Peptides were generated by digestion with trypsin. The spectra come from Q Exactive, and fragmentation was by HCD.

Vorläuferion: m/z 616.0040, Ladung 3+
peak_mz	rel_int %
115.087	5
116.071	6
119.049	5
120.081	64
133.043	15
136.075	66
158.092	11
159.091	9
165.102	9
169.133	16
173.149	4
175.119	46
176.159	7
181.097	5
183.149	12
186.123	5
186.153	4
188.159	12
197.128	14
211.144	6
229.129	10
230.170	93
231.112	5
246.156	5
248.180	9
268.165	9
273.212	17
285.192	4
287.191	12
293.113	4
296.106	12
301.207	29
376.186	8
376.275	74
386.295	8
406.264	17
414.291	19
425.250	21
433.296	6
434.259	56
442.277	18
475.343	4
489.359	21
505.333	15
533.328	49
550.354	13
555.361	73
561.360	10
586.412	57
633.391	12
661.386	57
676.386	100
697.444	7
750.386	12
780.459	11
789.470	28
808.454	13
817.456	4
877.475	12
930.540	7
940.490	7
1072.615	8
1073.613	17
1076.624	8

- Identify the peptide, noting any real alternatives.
  1) (+229.16)-GFVQFC(+57.02)YEPIK(+229.16) 0.99

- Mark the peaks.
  [(230.17, "tag ion"), (376.28, "y1+"), (136.08, "immonium Y"), (120.08, "immonium F"), (586.41, "y3+"), (661.39, "b4+"), (434.26, "b2+"), (533.33, "b3+"), (489.36, "y2+"), (406.26, "a2+"), (133.04, "immonium C(cam)"), (505.33, "a3+"), (808.45, "b5+"), (287.19, "b1+"), (633.39, "a4+"), (780.46, "a5+"), (697.44, "y4-H2O+")]

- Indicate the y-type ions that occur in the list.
  y1, y2 and y3.

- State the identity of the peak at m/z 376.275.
  The m/z 376.275 peak is y1+, meaning the last residue (K), charge 1+.

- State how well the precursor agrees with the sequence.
  Calculated m/z: 616.0040; error: +0.1 ppm.